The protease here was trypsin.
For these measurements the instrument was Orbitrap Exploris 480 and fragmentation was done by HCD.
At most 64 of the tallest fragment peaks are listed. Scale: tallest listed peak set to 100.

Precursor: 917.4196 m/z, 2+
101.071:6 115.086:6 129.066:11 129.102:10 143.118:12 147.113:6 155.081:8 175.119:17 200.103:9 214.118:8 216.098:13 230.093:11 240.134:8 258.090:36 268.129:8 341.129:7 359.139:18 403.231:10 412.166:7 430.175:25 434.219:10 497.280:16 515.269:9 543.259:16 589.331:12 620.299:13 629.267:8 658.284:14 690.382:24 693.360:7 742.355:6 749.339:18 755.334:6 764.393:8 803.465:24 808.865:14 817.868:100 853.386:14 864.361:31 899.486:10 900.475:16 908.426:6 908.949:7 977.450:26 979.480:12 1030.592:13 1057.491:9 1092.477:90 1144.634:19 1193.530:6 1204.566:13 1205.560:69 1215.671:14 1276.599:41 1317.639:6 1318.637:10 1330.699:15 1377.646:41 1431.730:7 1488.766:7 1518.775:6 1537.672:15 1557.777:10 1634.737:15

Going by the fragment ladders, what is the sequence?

Since the precursor at m/z 917.4196 has charge 2+, its neutral mass is 1832.825 Da.

y series read C-terminus first; origin at water plus a proton (19.018):
y1 175.119: +156.101 = R
y3 434.219: +259.100 = a gap that may be C(+57.02) + V, or M + Q (this step gives no order)
y4 620.299: +186.080 = W
y5 749.339: +129.040 = E
y6 864.361: +115.022 = D
y7 977.450: +113.089 = L/I
y8 1092.477: +115.027 = D
y9 1205.560: +113.083 = L/I
y10 1276.599: +71.039 = A
y11 1377.646: +101.047 = T
y12 1537.672: +160.026 = C(+57.02)
y13 1634.737: +97.065 = P
What is left from the last y ion to MH+: 199.09 = a gap that may be A + Q (this step gives no order)

Reading the b ions from the N-terminus, with a proton (1.007) as the start:
b(n) 129.066: +128.059 = a gap that may be Q, or A + G (this step gives no order)
b(n) 200.103: +71.037 = A
b(n) 629.267: +429.164 = an unassigned stretch
b(n) 742.355: +113.088 = L/I

The steps fix <128.059>APC(cam)TALDLDEW<259.100>R, where a mass stands for residues that they leave open. Leu and Ile weigh the same, so both are written L.

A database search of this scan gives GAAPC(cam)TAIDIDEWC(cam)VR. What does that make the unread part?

128.059 = GA (calculated 128.059)
259.100 = C(cam)V (calculated 259.099)
Whole peptide: calculated 1832.819 Da, measured 1832.825.

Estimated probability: 99%
Labelled peaks: 101.071 -> a2, 129.066 -> b2, 175.119 -> y1, 200.103 -> b3, 240.134 -> internal AAP, 258.090 -> internal PC(cam), 341.129 -> internal PC(cam)T-H2O, 359.139 -> internal PC(cam)T, 430.175 -> internal APC(cam)T, 434.219 -> y3, 543.259 -> internal PC(cam)TAI, 620.299 -> y4, 629.267 -> b7, 658.284 -> internal PC(cam)TAID, 742.355 -> b8, 749.339 -> y5, 808.865 -> y13-H2O^2, 817.868 -> y13^2, 853.386 -> y14^2, 864.361 -> y6, 977.450 -> y7, 1092.477 -> y8, 1205.560 -> y9, 1276.599 -> y10, 1377.646 -> y11, 1537.672 -> y12, 1634.737 -> y13